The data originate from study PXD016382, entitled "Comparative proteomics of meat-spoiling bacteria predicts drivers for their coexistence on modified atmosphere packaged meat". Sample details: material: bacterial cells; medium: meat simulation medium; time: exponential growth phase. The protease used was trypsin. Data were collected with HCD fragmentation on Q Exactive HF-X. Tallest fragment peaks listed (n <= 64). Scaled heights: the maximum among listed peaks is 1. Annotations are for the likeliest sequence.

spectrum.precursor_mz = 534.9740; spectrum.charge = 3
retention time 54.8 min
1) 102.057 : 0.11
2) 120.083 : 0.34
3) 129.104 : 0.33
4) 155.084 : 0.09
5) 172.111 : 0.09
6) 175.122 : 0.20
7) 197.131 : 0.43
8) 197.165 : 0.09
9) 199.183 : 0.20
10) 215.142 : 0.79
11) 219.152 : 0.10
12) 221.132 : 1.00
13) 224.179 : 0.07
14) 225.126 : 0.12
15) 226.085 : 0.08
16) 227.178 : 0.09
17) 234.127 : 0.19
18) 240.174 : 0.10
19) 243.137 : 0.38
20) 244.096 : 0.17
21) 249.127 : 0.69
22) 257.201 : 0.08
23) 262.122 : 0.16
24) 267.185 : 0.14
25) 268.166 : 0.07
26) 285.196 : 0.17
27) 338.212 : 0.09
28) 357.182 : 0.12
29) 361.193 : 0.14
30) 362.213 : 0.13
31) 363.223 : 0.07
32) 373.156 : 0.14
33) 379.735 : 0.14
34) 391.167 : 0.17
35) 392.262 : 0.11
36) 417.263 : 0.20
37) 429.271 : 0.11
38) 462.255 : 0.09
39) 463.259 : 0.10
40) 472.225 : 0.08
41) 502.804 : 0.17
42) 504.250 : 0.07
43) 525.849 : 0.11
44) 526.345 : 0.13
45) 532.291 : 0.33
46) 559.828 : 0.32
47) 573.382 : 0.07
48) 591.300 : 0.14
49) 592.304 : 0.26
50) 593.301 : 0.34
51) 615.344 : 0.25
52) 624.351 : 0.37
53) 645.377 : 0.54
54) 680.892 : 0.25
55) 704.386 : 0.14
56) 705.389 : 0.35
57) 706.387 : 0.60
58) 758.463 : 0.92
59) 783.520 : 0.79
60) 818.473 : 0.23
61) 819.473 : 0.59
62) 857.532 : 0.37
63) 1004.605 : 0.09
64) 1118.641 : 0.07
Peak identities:
mz,ion
175.122,y1
417.263,y3
532.291,y4
645.377,y5
758.463,y6
379.735,y6^2
857.532,y7
429.271,y7^2
1004.605,y8
502.804,y8^2
1118.641,y9
559.828,y9^2
624.351,y10^2
680.892,y11^2
243.137,b2
615.344,y10-H2O^2
225.126,b2-H2O
338.212,b3-H2O
706.387,b12-NH3^2
102.057,a1
215.142,a2
199.183,LL-CO internal
226.085,EN-H2O internal
227.178,LL internal
234.127,NF-CO internal
244.096,EN internal
262.122,NF internal
357.182,LEN internal
361.193,NFV internal
373.156,ENF-H2O internal
391.167,ENF internal
504.250,LENF internal
120.083,immonium F
Possible peptides: {"ELLENFVLLDNKR": "near certain"}
PTMs: none
Chemical formula: C72H119N19O22
Monoisotopic mass: 1601.8777 Da
Matched intensity: 54%
Backbone bonds with an ion: 10 of 12
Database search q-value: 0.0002
Protein match: Serine--tRNA ligase (serS, A0A2R8A418)
Organism: Carnobacterium divergens
Order not fixed by the main ion series: E1-L2, N11-K12